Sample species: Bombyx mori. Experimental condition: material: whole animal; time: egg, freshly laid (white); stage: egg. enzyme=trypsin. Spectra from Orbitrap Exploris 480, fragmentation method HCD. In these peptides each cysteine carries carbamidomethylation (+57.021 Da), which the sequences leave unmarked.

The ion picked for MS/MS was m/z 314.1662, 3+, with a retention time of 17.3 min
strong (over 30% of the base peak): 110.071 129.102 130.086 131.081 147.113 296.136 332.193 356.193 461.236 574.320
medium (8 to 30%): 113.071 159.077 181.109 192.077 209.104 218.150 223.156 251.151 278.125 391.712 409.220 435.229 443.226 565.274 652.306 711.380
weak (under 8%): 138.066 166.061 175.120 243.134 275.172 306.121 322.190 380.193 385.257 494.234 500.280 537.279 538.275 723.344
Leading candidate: ASAHLEGGAK
Confidence: very strong, 99%
PTMs: none
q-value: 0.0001
Order taken from the database: none
Labelled peaks:
147.113 → y1
218.150 → y2
275.172 → y3
332.193 → y4
461.236 → y5
574.320 → y6
711.380 → y7
356.193 → y7^2
391.712 → y8^2
435.229 → y9^2
159.077 → b2
723.344 → b8
129.102 → y1-18
130.086 → y1-17
443.226 → y5-18
131.081 → a2
181.109 → int(AH-28)
209.104 → int(AH)
223.156 → int(HL-28)
243.134 → int(LE)
251.151 → int(HL)
278.125 → int(SAH-18)
296.136 → int(SAH)
322.190 → int(AHL)
380.193 → int(HLE)
409.220 → int(SAHL)
110.071 → H immonium